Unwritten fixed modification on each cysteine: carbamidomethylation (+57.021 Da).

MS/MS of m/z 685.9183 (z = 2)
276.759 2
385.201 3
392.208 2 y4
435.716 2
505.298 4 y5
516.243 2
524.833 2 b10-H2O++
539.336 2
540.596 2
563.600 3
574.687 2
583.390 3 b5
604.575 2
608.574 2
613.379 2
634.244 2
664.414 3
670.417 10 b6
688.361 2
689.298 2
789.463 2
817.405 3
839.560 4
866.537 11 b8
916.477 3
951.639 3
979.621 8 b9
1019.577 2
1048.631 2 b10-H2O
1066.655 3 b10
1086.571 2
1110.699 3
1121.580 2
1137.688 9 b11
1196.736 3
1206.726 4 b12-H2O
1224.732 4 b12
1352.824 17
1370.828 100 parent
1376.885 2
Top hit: RVILTSPVLSASK (firm)
Molecular formula: C61H111N17O18 | Explained intensity: 68% | Bond coverage: 7 of 12 | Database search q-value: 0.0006 | Observed mass: 1369.822 Da | Stretches of unproven order: R1-T5, P7-V8

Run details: Digestion was done with trypsin. These spectra were measured on timsTOF Pro.